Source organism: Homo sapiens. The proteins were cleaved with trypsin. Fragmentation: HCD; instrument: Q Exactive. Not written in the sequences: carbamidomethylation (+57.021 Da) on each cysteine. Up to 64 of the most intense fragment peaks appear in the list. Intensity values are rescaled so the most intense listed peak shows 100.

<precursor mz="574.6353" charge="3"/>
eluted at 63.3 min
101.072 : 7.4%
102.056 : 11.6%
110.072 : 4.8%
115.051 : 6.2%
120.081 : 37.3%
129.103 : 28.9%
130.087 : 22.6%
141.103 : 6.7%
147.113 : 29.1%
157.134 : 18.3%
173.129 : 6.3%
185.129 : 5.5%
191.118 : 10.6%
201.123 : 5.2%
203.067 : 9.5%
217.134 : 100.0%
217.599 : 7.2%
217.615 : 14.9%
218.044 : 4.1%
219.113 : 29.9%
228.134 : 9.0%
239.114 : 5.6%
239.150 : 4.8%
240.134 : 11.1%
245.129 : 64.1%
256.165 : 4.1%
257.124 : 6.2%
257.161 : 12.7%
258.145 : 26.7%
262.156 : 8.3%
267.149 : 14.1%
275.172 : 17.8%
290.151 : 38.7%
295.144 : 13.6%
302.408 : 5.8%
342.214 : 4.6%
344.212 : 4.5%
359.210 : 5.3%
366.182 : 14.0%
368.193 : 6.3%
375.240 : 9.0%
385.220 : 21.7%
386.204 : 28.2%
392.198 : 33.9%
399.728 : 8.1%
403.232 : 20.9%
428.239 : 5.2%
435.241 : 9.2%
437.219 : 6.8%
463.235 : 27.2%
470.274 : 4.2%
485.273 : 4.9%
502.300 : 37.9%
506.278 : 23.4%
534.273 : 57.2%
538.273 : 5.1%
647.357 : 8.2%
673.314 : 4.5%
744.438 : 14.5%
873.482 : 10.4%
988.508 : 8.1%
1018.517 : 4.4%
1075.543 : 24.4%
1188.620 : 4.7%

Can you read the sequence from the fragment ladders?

Precursor (3+) at m/z 574.6353: neutral mass 1720.884 Da.

y series, reading in from the C-terminus, initial value water plus a proton (19.018):
y1 147.113: +128.095 = K
y2 275.172: +128.059 = Q
y3 403.232: +128.060 = Q
y4 502.300: +99.068 = V
y ion 744.438: +242.138 = tentatively E + L/I, or K + N, order unknown
y ion 873.482: +129.044 = E
y ion 988.508: +115.026 = D
y ion 1075.543: +87.035 = S
y ion 1188.620: +113.077 = L/I
MH+ - last y ion: 533.27 = a gap of unknown composition

The b series goes from the N-terminus, and its starting value is a proton (1.007):
b2 245.129: +244.122 = tentatively F + P, or L/I + M, order unknown
b3 392.198: +147.069 = F
b4 463.235: +71.037 = A
b5 534.273: +71.038 = A
b6 647.357: +113.084 = L/I

Result: <gap 244.122>FAALSDE<gap 242.138>VQQK, incomplete where a mass is shown. Read L as L or I.

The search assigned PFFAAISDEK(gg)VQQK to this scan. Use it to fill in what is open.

244.122 Da is PF, whose residues add up to 244.121.
242.138 Da is K(gg), whose residues add up to 242.138.
Whole peptide: calculated 1720.878 Da, measured 1720.884.

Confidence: high
Ion assignments: 147.113 [y1], 275.172 [y2], 403.232 [y3], 502.300 [y4], 744.438 [y5], 873.482 [y6], 988.508 [y7], 1075.543 [y8], 538.273 [y8(2+)], 1188.620 [y9], 245.129 [b2], 392.198 [b3], 463.235 [b4], 534.273 [b5], 647.357 [b6], 129.103 [y1-H2O], 130.087 [y1-NH3], 257.161 [y2-H2O], 258.145 [y2-NH3], 385.220 [y3-H2O], 386.204 [y3-NH3], 485.273 [y4-NH3], 428.239 [y6-H2O(2+)], 217.134 [a2], 435.241 [a4], 506.278 [a5], 157.134 [AI-CO internal], 173.129 [IS-CO internal], 185.129 [AI internal], 191.118 [FA-CO internal], 201.123 [IS internal], 203.067 [SD internal], 219.113 [FA internal], 228.134 [VQ internal], 256.165 [AAI internal], 257.124 [QQ internal], 267.149 [FF-CO internal], 290.151 [FAA internal], 295.144 [FF internal], 342.214 [K(gg)V internal], 366.182 [FFA internal], 437.219 [FFAA internal], 470.274 [K(gg)VQ internal], 101.072 [immonium Q], 102.056 [immonium E], 120.081 [immonium F]